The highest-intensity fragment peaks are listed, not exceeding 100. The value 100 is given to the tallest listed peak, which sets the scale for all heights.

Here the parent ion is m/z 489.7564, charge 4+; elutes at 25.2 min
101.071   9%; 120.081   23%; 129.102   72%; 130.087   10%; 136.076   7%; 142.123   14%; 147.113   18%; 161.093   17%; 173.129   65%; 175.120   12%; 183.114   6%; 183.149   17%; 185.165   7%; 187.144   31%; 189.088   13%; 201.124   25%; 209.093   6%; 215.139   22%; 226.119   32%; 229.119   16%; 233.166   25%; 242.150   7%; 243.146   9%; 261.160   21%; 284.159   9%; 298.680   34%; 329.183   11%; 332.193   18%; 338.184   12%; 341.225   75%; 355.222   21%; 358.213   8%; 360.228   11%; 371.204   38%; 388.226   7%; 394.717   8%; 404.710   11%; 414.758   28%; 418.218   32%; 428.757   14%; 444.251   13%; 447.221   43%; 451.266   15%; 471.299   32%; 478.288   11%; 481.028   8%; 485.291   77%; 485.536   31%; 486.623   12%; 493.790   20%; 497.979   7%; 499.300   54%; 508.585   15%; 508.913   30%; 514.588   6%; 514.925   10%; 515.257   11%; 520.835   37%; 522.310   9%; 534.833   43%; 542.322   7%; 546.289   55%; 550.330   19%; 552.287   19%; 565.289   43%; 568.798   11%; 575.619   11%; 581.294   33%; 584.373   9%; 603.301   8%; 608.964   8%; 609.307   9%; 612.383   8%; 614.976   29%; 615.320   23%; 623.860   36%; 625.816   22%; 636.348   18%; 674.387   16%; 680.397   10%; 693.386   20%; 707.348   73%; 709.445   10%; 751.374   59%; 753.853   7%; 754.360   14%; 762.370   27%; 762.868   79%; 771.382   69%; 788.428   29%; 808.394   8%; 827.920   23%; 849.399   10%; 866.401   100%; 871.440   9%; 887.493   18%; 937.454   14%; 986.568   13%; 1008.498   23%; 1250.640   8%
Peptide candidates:
- ITSIQYNKAEDKFGWR (prob. 99%)
Theoretical neutral mass: 1954.9901 Da | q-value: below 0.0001 | Source protein: Branched-chain-amino-acid aminotransferase (Celly_0337, F0RHR3) | Neutral mass: 1954.996 Da
Peak labels: 175.120 y1+, 418.218 y3+, 565.289 y4+, 693.386 y5+, 404.710 y6++, 937.454 y7+, 1008.498 y8+, 568.798 y9++, 1250.640 y10+, 625.816 y10++, 707.348 y11++, 771.382 y12++, 514.588 y12+++, 827.920 y13++, 552.287 y13+++, 871.440 y14++, 581.294 y14+++, 614.976 y15+++, 215.139 b2+, 762.370 y12-H2O++, 762.868 y12-NH3++, 284.159 b3-H2O+, 187.144 a2+, 329.183 int. SIQ, 101.071 imm Q, 120.081 imm F, 136.076 imm Y, 514.925 y12+++ isotope, 515.257 y12+++ 2nd isotope
Probable co-eluting peptide: RVDKPIFLVVNKVDNAK (4+, m/z 489.54): 147.113 y1+, 332.193 y3+, 371.204 b3+, 447.221 y4+, 499.300 b4+, 546.289 y5+, 674.387 y6+, 788.428 y7+, 887.493 y8+, 986.568 y9+

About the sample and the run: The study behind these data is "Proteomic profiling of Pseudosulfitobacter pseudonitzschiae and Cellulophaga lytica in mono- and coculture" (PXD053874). Organisms in this study: Cellulophaga lytica and Pseudosulfitobacter pseudonitzschiae. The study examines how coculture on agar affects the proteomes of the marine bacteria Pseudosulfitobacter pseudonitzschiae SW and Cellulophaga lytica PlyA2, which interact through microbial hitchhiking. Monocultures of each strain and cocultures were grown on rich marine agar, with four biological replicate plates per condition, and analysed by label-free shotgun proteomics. Sample conditions: material: cells from agar colonies; medium: RMAR agar (1.2% agar). Protease used: trypsin. Instrument: Orbitrap Exploris 480, HCD.